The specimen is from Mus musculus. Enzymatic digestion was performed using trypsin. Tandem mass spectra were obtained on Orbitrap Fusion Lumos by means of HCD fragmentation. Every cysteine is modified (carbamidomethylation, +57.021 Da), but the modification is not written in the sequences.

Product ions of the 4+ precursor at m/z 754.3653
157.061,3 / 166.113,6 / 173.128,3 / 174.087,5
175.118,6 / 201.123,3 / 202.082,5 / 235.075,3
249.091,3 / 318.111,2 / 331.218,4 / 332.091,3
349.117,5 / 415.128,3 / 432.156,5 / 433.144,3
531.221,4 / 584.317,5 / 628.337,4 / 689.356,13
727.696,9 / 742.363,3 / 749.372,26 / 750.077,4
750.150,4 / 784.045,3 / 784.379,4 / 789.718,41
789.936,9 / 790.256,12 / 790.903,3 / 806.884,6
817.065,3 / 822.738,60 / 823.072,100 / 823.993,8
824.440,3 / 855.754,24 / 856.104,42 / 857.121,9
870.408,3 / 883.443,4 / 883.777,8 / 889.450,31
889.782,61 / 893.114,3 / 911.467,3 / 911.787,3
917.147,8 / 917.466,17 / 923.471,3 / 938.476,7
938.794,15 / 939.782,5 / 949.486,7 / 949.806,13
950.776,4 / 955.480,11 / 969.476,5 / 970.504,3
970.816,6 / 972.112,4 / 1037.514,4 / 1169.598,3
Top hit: NSM(+15.99)TVVWDRPTVDGGSEINGYFLERR
Conf.: confident
Chemical formula: C130H200N38O43S | Calculated mass: 3013.4352 Da | Mass error: -1.0 ppm | Explained intensity: 67% | Bond coverage: 13 of 25 | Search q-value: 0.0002 | Organism: Mus musculus | Neutral mass: 3013.432 Da | Residues whose order the peaks leave open: N1-S2, P10-V12, G14-E17, I18-E24
Labelled peaks: 175.118 y1, 331.218 y2, 166.113 y2++, 584.317 y9++, 749.372 y13++, 806.884 y14++, 955.480 y17++, 689.356 y18+++, 727.696 y19+++, 789.718 y20+++, 822.738 y21+++, 855.754 y22+++, 889.450 y23+++, 938.476 y24+++, 202.082 b2, 349.117 b3, 923.471 y7-NH3, 1037.514 y8-NH3, 332.091 b3-NH3, 432.156 b4-H2O, 433.144 b4-NH3, 531.221 b5-H2O, 174.087 a2, 173.128 internal-TV-CO, 201.123 internal-TV, 235.075 internal-SM(+15.99), 249.091 internal-M(+15.99)T, 823.072 y21+++ iso1, 889.782 y23+++ iso1